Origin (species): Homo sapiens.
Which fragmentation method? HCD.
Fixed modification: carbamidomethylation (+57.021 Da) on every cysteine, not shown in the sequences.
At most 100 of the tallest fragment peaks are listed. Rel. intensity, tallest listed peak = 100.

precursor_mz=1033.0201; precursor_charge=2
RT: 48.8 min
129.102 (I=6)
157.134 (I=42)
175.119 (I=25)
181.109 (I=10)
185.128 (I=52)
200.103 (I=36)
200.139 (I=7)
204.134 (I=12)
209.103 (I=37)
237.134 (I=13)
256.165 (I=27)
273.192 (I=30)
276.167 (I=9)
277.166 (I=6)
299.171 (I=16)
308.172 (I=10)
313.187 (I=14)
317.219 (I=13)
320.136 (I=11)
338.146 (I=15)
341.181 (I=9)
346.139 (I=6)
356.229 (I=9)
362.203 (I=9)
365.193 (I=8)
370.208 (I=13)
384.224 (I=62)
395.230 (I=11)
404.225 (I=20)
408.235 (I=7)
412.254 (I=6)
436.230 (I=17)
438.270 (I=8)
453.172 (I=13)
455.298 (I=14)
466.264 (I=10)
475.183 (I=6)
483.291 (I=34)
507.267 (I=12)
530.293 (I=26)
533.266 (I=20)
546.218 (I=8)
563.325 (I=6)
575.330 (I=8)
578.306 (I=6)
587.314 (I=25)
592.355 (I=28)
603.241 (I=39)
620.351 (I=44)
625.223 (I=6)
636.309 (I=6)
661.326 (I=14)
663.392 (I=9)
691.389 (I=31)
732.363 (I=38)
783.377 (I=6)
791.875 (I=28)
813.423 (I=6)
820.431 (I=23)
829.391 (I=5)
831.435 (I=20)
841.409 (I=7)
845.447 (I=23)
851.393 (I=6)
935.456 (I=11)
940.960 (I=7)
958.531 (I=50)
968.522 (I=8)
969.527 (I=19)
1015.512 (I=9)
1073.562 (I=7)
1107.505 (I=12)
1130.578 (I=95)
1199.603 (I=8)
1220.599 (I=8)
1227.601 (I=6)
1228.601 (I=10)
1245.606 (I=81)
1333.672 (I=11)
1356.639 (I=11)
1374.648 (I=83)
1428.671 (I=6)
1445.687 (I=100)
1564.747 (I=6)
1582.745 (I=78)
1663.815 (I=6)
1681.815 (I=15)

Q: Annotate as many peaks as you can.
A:
157.134,a2
175.119,y1
181.109,internal HA-CO
185.128,b2
200.103,internal AQ
209.103,internal HA
237.134,internal VH
256.165,b3
276.167,y2
299.171,internal AQV
308.172,internal VHA
313.187,internal IAQ
320.136,internal HAE-H2O
338.146,internal HAE
356.229,a4
365.193,internal QVH
384.224,b4
404.225,y3
412.254,internal IAQV
436.230,internal AQVH
453.172,internal HAEN(+0.98)
455.298,a5
466.264,b5-NH3
483.291,b5
533.266,y4
592.355,a6
620.351,b6
661.326,y5
663.392,a7
691.389,b7
732.363,y6
791.875,y14 2+
820.431,b8
841.409,y15 2+
845.447,y7
935.456,b9
940.960,y17 2+
958.531,y8
1073.562,y9
1107.505,b11
1130.578,y10
1220.599,b12
1227.601,y11-H2O
1245.606,y11
1333.672,b13
1356.639,y12-H2O
1374.648,y12
1428.671,y13-NH3
1445.687,y13
1564.747,y14-H2O
1582.745,y14
1663.815,y15-H2O
1681.815,y15

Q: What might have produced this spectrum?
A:
1) AIAQVHAEN(+0.98)GDIIAQEQTR [0.99]

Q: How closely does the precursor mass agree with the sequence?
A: Theory gives m/z 1033.0191; the error is then +1.0 ppm.